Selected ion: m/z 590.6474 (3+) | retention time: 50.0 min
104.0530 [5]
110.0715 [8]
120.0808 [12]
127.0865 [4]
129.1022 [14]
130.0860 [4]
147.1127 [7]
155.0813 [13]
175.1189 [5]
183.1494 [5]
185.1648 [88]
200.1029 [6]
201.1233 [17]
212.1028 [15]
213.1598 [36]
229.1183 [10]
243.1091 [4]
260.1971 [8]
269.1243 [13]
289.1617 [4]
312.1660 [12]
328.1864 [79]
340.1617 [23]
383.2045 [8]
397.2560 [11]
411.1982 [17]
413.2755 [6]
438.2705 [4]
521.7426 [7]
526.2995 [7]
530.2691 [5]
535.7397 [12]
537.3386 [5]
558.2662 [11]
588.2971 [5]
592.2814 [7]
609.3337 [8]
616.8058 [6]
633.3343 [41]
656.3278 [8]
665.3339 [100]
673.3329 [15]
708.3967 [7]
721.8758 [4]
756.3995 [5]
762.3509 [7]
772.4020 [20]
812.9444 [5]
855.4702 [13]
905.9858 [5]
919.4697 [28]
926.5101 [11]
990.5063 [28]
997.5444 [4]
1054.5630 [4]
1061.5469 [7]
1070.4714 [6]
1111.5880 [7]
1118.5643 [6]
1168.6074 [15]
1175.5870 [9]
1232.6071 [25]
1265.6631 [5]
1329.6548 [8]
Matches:
- VIDLPGGGAAFVM(+15.99)EHLK	99%
Mods: oxidation on M13 | Elemental formula: C80H128N20O23S | Backbone bonds with an ion: 15 of 16 | Protein match: Fructosamine-3-kinase (FN3K, Q9H479) | Position in protein: 76-92 | Taxon: Homo sapiens | Observed mass: 1768.920 Da
Marked peaks: y13^2 at 665.33 | a2 at 185.16 | b3 at 328.19 | y13-64^2 at 633.33 | b2 at 213.16 | y7 at 919.47 | y8 at 990.51 | y12 at 1232.61 | int PGGGA at 340.16 | y6 at 772.40 | int PGGGAA at 411.20 | int ID-28 at 201.12 | y5 at 673.33 | int PGG at 212.10 | y12-64 at 1168.61 | y1-18 at 129.10 | int PG at 155.08 | y7-64 at 855.47 | int PGGG at 269.12 | F immonium at 120.08 | y8-64 at 926.51 | y3 at 397.26 | int ID at 229.12 | y11 at 1175.59 | y13-18^2 at 656.33 | H immonium at 110.07 | y13 at 1329.65 | y5-64 at 609.33 | y2 at 260.20 | y1 at 147.11 | y9 at 1061.55 | y4 at 526.30 | y11-64 at 1111.59 | y12^2 at 616.81 | y10 at 1118.56 | int GAA at 200.10 | y13-64 at 1265.66 | M immonium at 104.05 | y11^2 at 588.30 | y14^2 at 721.88 | int GGGA at 243.11 | y10-64 at 1054.56 | int PG-28 at 127.09 | y9-64 at 997.54 | y1-17 at 130.09

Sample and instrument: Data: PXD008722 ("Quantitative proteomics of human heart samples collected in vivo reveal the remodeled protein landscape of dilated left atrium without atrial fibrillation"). The sample material stems from Homo sapiens. Sample conditions: material: right atrium biopsy; clinical group: mitral valve regurgitation; fraction: 5. The digestion used trypsin. Acquisition details: instrument Q Exactive, fragmentation HCD.